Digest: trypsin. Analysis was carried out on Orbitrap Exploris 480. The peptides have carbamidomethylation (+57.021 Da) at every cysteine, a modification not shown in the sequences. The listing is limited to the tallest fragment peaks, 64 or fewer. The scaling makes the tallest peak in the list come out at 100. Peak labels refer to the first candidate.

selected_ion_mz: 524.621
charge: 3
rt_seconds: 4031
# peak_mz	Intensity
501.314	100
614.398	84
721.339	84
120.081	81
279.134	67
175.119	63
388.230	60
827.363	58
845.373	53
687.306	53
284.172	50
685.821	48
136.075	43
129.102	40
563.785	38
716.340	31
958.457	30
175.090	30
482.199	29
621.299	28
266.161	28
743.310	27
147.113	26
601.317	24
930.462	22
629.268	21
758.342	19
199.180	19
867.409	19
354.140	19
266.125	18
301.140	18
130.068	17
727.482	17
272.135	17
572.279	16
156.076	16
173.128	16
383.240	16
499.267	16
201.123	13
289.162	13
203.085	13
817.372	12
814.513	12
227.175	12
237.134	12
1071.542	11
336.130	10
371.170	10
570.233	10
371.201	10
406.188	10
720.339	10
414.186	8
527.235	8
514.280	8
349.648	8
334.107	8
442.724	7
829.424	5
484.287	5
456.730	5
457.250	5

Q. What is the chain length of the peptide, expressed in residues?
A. It contains 14 residues.

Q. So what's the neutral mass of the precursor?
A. The expression (m/z − 1.00728) × 3 evaluates to 1570.841 Da.

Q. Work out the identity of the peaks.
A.
175.119 y1
272.135 y2-NH3
289.162 y2
371.201 y3-NH3
388.230 y3
414.186 b8-H2O++
457.250 b4
484.287 y4-NH3
501.314 y4
572.279 b5
614.398 y5
687.306 b6
727.482 y6
758.342 b7
814.513 y7
827.363 b8-H2O
845.373 b8
930.462 a9
958.457 b9
1071.542 b10

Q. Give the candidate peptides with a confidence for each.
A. RQATDDASLLIVNR
Confidence: 0.99
Further peaks fit a co-eluting peptide: SEHQFNIDSMVHK, charge 3, m/z 524.58; its peaks: y1 147.113, y2 284.172, b3 354.140, y3 383.240, b4 482.199, y4 514.280, y5 601.317, b5 629.268, y6 716.340, b6 743.310, y7 829.424